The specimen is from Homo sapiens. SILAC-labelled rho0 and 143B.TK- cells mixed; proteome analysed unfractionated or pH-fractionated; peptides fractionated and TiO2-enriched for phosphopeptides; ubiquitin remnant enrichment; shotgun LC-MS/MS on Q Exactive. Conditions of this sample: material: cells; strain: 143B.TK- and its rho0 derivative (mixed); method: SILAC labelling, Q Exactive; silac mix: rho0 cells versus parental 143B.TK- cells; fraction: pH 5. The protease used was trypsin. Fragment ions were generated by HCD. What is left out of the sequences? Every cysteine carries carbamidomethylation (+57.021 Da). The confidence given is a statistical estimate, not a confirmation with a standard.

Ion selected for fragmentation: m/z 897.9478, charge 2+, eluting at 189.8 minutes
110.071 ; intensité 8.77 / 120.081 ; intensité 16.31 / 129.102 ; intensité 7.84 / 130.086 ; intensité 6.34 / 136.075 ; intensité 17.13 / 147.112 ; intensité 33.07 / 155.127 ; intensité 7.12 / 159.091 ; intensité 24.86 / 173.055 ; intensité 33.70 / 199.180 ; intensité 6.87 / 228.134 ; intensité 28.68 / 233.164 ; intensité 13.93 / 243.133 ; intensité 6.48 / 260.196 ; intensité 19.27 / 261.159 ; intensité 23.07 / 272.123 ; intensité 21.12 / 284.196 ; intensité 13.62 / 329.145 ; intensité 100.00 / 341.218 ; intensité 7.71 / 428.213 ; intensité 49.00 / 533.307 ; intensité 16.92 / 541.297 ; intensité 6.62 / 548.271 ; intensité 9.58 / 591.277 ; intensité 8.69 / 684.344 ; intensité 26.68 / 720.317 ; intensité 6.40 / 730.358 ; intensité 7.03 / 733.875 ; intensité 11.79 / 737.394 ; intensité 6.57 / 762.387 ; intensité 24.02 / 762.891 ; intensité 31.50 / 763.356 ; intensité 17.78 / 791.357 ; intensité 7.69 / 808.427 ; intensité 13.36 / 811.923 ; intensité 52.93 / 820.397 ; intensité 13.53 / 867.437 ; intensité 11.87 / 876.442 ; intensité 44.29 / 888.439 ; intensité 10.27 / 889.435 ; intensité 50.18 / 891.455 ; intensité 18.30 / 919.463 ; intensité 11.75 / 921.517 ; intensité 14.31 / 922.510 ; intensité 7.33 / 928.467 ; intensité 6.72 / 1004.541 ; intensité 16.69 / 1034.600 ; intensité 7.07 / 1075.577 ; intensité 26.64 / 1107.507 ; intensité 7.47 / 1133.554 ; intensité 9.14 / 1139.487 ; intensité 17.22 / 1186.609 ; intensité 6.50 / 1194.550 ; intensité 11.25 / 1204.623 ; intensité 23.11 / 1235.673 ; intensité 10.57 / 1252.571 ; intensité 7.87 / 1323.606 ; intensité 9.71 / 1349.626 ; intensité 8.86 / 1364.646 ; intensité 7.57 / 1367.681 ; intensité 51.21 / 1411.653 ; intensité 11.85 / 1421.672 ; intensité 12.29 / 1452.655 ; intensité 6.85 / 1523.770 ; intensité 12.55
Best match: [+43.0058]-EVGVYEALKDDSWLK
Estimated probability: 99%
Lower-ranked matches: -
PTMs: carbamylation on the N-terminus | Calculated monoisotopic mass: 1793.8836 Da | Error: -1.4 ppm | Matched intensity: 64% | Cleavages seen: 13 of 14 | Protein's organism: Homo sapiens | Order not shown by the fragments: none
Marked peaks: 129.102 y1-H2O; 130.086 y1-NH3; 136.075 immonium Y; 147.112 y1; 159.091 immonium W; 173.055 b1; 260.196 y2; 272.123 b2; 329.145 b3; 428.213 b4; 533.307 y4; 591.277 b5; 684.344 y11 2+; 720.317 b6; 733.875 y12 2+; 762.387 y13 2+; 762.891 y13 2+ iso1; 763.356 y6; 791.357 b7; 811.923 y14 2+; 889.435 parent-NH3 2+; 891.455 y7; 1004.541 y8; 1075.577 y9; 1186.609 y10-H2O; 1204.623 y10; 1349.626 b12; 1367.681 y11; 1523.770 y13